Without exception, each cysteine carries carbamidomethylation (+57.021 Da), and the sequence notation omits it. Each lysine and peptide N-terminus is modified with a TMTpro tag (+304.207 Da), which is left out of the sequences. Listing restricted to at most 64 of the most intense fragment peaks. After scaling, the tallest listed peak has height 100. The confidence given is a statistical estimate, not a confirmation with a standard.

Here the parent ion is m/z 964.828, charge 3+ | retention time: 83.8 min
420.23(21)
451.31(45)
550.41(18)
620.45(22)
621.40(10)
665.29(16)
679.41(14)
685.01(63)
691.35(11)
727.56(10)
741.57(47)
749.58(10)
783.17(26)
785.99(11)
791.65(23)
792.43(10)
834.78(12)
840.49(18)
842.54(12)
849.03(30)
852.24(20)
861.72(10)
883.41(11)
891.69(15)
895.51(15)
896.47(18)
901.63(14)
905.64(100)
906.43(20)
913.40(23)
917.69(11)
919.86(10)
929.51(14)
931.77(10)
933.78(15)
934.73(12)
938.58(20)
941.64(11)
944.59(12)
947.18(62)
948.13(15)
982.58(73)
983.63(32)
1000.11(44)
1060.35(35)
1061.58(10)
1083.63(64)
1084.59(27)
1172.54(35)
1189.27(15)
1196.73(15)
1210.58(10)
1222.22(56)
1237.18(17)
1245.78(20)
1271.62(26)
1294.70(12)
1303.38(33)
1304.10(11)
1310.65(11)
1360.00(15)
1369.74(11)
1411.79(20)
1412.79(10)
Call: N(deam)FYNEHEEITNLTPQQLIDLR
Probability correct: 0.90
Other contenders: NFYN(deam)EHEEITNLTPQQLIDLR [0.05]
Mods: deamidation on N1; Matched intensity: 48%; Bond coverage: 12 of 20; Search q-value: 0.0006; Protein: ATP-dependent RNA helicase DDX42 (DDX42, Q86XP3); Position in protein: 216-236; Observed mass: 2891.462 Da; Residues whose order the peaks leave open: F2-E7, P14-L17
Ions assigned for the leading candidate:
  905.64 b12^2+
  982.58 y8
  1083.63 y9
  685.01 b8^2+
  947.18 b13-H2O^2+
  741.57 b9^2+
  1303.38 b19^2+
  983.63 y8 isotope
  849.03 b11^2+
  1084.59 y9 isotope
  620.45 b7^2+
  420.23 b1
  1245.78 b18^2+
  1411.79 y12
  896.47 b12-H2O^2+
  1189.27 b17^2+
  1360.00 b20^2+
  1196.73 y10
  1310.65 y11
  1412.79 y12 isotope

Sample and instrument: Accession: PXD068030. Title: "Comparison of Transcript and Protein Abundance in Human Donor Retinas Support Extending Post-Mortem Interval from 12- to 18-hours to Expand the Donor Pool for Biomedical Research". Sample organism: Homo sapiens. Digested with trypsin. Mass spectrometer: Orbitrap Eclipse. Fragmentation method: CID. MS2 resolution: low (0.5 m/z tolerance).